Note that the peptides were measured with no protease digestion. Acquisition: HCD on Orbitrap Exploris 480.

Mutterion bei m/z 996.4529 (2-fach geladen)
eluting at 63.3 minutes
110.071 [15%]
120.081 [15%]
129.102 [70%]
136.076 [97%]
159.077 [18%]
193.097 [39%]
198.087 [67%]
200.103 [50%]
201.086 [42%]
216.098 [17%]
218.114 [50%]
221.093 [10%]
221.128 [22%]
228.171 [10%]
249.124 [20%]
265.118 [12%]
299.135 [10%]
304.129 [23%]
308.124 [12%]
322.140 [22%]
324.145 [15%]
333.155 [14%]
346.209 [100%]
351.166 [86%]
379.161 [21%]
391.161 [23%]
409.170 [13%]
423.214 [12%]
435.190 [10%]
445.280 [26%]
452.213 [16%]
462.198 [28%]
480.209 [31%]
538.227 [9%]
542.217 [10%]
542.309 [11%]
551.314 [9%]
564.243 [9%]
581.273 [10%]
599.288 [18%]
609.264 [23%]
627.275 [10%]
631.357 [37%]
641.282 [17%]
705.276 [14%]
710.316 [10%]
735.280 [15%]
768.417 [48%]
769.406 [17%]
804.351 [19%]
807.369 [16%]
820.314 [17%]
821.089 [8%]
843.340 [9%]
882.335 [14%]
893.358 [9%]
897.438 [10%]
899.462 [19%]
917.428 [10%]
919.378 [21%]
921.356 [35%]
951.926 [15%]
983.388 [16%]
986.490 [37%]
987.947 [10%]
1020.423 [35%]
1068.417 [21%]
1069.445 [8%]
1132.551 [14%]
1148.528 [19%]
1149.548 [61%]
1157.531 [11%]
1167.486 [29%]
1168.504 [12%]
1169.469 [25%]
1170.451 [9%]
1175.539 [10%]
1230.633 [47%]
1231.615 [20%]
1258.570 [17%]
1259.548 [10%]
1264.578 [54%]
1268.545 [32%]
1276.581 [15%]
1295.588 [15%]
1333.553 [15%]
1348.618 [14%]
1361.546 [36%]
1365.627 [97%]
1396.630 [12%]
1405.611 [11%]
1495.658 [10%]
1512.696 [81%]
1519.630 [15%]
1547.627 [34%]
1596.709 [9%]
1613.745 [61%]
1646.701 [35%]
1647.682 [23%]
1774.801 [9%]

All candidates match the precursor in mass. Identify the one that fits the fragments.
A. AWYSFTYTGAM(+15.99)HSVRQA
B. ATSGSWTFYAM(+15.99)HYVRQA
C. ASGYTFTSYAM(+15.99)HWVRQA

ASGYTFTSYAM(+15.99)HWVRQA, listed as C.

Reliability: secure
Fragment assignments: 218.114 (y2 +QA), 1264.578 (y10), 1365.627 (y11 +T), 1512.696 (y12 +F), 1613.745 (y13 +T), 807.369 (y13 2+), 917.428 (y15 2+ +GY), 159.077 (b2 +AS), 216.098 (b3 +G), 379.161 (b4 +Y), 480.209 (b5 +T), 627.275 (b6 +F), 1333.553 (b12), 1519.630 (b13 +W), 1774.801 (b15 +VR), 951.926 (b16 2+ +Q), 200.103 (y2-H2O), 201.086 (y2-NH3), 1348.618 (y11-NH3), 1495.658 (y12-NH3), 1596.709 (y13-NH3), 198.087 (b3-H2O), 462.198 (b5-H2O), 609.264 (b6-H2O), 710.316 (b7-H2O), 351.166 (a4), 452.213 (a5), 987.947 (precursor-NH3 2+), 304.129 (internal GYT-H2O), 308.124 (internal SGY), 322.140 (internal GYT), 409.170 (internal SGYT), 423.214 (internal HWV), 542.217 (internal AM(+15.99)HW), 110.071 (Imm-H), 120.081 (Imm-F), 136.076 (Imm-Y)